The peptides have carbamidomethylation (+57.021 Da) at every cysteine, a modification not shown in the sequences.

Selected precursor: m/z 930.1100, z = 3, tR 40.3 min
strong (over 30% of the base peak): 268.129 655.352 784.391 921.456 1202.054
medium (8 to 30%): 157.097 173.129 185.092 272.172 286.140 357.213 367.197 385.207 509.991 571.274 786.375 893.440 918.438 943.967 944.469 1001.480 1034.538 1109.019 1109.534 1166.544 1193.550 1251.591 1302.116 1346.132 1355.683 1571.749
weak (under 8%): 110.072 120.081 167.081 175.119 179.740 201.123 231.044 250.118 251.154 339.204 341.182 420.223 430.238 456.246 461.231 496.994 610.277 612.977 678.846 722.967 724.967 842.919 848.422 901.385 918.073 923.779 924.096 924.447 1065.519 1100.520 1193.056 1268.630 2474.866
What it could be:
1. PSTVADSQDTTLSESSFLHEPQGTPR picked at isotope +1 (confidence 0.90)
Modifications: none; Monoisotopic mass: 2786.2995 Da; Intensity explained: 82%; Backbone bonds with an ion: 20 of 25; From protein: Protein phosphatase Slingshot homolog 1 (SSH1, Q8WYL5); Taxon: Homo sapiens; Precursor neutral mass: 2787.308 Da (M+1 peak); Order taken from the database: P1-S2, S13-E14, S16-F17, P21-Q22, G23-T24
Ions assigned:
* 655.352 = y6
* 1202.054 = y22++
* 268.129 = b3-H2O
* 921.456 = y8
* 784.391 = y7
* 1166.544 = y21++
* 1109.019 = y20++
* 286.140 = b3
* 367.197 = b4-H2O
* 786.375 = b8
* 357.213 = a4
* 944.469 = y17++ isotope
* 385.207 = b4
* 1571.749 = y14
* 1251.591 = y23++
* 571.274 = b6
* 185.092 = b2
* 272.172 = y2
* 1001.480 = y18++
* 1034.538 = y9
* 1302.116 = y24++
* 157.097 = a2
* 1355.683 = y12
* 893.440 = y16++
* 173.129 = TV-CO internal
* 943.967 = y17++
* 1193.550 = y22-NH3++
* 167.081 = b2-H2O
* 1193.056 = y22-H2O++
* 456.246 = b5
* 924.096 = prec-NH3+++
* 1065.519 = y19++
* 461.231 = y8++
* 923.779 = prec-H2O+++
* 201.123 = TV internal
* 1268.630 = y11
* 430.238 = y4
* 1100.520 = y20-NH3++
* 842.919 = y15++
* 901.385 = b9
* 175.119 = y1
* 120.081 = immonium F
* 110.072 = immonium H

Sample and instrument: Species of origin: Homo sapiens. The peptide ions were fragmented by HCD.